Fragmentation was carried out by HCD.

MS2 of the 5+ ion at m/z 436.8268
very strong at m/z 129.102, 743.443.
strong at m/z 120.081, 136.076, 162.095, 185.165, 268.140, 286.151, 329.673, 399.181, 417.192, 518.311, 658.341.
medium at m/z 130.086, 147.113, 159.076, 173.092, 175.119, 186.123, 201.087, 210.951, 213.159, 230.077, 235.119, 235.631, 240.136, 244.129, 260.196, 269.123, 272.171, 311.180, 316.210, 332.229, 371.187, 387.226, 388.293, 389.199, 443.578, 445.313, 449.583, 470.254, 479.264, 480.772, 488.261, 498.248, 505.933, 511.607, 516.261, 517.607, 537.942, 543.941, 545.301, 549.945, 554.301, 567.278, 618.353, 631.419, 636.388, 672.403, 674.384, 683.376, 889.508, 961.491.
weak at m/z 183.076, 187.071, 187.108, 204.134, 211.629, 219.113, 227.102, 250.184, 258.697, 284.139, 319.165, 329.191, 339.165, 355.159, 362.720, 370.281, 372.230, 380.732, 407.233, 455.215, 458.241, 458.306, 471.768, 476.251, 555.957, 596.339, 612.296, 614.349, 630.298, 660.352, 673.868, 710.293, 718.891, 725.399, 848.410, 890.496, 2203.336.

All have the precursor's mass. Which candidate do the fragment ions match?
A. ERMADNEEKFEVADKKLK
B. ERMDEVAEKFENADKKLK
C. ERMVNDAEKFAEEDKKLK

It is C, ERMVNDAEKFAEEDKKLK.

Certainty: almost certain, 99%
Marked peaks:
129.10,y1-H2O
268.14,b2-H2O
417.19,b3
399.18,b3-H2O
286.15,b2
120.08,Imm-F
554.30,y9++
516.26,b4
269.12,b2-NH3
147.11,y1
130.09,y1-NH3
498.25,b4-H2O
480.77,y8++
479.26,y12+++
517.61,y13+++
545.30,y9-H2O++
618.35,y10++
388.29,y3
889.51,y7
173.09,internal-AE-CO
159.08,internal-DA-CO
316.21,y5++
260.20,y2
230.08,internal-ND
201.09,internal-AE
631.42,y5
389.20,a3
244.13,internal-DK
471.77,y8-H2O++
250.18,y4-NH3++
612.30,b5-H2O
673.87,y11-H2O++
476.25,internal-AEKF
258.70,y4++
630.30,b5
219.11,internal-FA
370.28,y3-H2O
187.07,internal-DA
380.73,y6++
183.08,internal-AE-H2O